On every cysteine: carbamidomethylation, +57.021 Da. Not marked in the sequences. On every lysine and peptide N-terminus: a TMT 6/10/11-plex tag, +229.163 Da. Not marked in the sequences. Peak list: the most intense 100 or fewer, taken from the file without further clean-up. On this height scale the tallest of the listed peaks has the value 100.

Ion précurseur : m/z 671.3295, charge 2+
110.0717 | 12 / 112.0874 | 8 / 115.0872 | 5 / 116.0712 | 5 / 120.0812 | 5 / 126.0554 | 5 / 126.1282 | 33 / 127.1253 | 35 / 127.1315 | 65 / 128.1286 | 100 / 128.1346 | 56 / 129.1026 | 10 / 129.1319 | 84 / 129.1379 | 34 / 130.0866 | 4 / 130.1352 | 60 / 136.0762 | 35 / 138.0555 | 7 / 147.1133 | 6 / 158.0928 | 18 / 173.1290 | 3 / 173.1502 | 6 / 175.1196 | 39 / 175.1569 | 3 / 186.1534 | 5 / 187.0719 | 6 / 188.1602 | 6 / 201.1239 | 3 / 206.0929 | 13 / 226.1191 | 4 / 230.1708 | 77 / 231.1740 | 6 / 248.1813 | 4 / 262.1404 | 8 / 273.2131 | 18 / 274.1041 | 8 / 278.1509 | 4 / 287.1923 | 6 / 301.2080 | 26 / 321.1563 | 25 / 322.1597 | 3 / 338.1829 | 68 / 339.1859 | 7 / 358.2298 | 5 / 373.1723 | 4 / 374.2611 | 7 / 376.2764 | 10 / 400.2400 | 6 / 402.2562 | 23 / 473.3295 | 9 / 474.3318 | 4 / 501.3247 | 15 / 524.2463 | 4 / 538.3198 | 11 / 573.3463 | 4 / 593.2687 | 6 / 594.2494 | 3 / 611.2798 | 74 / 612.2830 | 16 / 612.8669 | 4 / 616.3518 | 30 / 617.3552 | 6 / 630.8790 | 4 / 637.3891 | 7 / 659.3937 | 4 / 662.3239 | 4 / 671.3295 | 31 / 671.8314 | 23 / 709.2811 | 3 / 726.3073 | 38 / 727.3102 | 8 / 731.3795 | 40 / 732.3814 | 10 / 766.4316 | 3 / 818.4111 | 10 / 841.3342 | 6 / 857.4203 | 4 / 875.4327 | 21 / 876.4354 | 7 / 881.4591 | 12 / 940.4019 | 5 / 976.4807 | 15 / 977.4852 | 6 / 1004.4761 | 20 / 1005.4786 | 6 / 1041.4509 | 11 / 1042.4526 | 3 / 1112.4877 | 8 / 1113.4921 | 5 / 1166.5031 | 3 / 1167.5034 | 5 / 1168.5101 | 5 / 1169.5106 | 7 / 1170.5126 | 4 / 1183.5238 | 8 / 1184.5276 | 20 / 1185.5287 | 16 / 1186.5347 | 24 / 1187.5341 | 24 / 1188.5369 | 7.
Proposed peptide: ATVN[Deamidated]DSGEYR
Probability: 99%
Cleavages seen: 9 of 9
Fragment assignments: 112.09 Imm-R-NH3, 126.13 tag reporter, 127.13 tag reporter, 127.13 tag reporter, 128.13 tag reporter, 128.13 tag reporter, 129.13 tag reporter, 129.14 tag reporter, 130.14 tag reporter, 136.08 Imm-Y, 158.09 y1-NH3, 173.13 internal TV-CO, 175.12 y1, 187.07 internal GE, 201.12 internal TV, 230.17 cleaved tag, 231.17 cleaved tag isotope, 273.21 a1, 274.10 internal SGE, 301.21 b1, 321.16 y2-NH3, 322.16 y2-NH3 isotope, 338.18 y2, 339.19 y2 isotope, 374.26 a2, 402.26 b2, 473.33 a3, 474.33 a3 isotope, 501.32 b3, 524.25 y4, 593.27 y5-H2O, 594.25 y5-NH3, 611.28 y5, 612.28 y5 isotope, 616.35 b4, 617.36 b4 isotope, 662.32 parent-H2O(2+), 671.33 parent(2+), 671.83 parent(2+) isotope, 709.28 y6-NH3, 726.31 y6, 727.31 y6 isotope, 731.38 b5, 732.38 b5 isotope, 818.41 b6, 841.33 y7, 857.42 b7-H2O, 875.43 b7, 876.44 b7 isotope, 940.40 y8, 976.48 a8, 977.49 a8 isotope, 1004.48 b8, 1005.48 b8 isotope, 1041.45 y9, 1042.45 y9 isotope

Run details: The analysed material came from Mus musculus. Conditions of this sample: strain: C57BL/6J; material: pancreatic islets.